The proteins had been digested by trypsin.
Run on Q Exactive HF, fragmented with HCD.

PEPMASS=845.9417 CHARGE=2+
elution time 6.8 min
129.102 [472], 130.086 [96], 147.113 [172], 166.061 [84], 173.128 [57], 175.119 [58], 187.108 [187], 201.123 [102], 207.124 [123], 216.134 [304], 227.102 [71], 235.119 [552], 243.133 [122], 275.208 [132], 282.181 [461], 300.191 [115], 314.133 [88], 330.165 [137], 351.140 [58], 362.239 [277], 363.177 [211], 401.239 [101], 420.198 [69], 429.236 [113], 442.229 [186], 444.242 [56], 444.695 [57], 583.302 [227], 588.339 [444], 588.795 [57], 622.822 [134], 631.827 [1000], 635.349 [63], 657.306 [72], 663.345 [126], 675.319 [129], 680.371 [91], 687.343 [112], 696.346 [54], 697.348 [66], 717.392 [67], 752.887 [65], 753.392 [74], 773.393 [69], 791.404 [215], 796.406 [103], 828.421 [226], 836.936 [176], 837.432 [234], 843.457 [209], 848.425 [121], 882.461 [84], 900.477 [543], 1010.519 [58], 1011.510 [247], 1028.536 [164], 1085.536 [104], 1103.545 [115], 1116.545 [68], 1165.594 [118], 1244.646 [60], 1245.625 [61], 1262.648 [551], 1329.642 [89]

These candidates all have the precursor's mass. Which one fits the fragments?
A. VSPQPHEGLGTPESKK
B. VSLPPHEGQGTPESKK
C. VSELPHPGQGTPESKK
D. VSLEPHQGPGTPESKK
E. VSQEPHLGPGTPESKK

D, VSLEPHQGPGTPESKK. Compare the matched b and y ions: 9 for A, 11 for B, 16 for C, 22 for D and 13 for E.

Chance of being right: 99%
Ions assigned:
y12(2+): 631.827
PH internal: 235.119
y12: 1262.648
y9: 900.477
y1-H2O: 129.102
b3-H2O: 282.181
y5: 588.339
SK internal: 216.134
y3: 362.239
y10-NH3: 1011.510
precursor-NH3(2+): 837.432
y11(2+): 583.302
b7: 791.404
PHQ internal: 363.177
y8: 843.457
b2: 187.108
y9-NH3(2+): 442.229
precursor-H2O(2+): 836.936
y1: 147.113
y10: 1028.536
SLE internal: 330.165
y12-H2O(2+): 622.822
y2: 275.208
b6: 663.345
PH-CO internal: 207.124
LE internal: 243.133
b8: 848.425
y11: 1165.594
b3: 300.191
b11: 1103.545
b4: 429.236
y13-H2O(2+): 687.343
b11-H2O: 1085.536
y15(2+): 796.406
SL internal: 201.123
a4: 401.239
y1-NH3: 130.086
b13: 1329.642
PES internal: 314.133
y9-H2O: 882.461
y14(2+) M+1: 753.392
EP internal: 227.102
b7-H2O: 773.393
PHQG internal: 420.198
y14(2+): 752.887
a6: 635.349
y12-NH3: 1245.625
y12-H2O: 1244.646
y10-H2O: 1010.519
SL-CO internal: 173.128
y13(2+): 696.346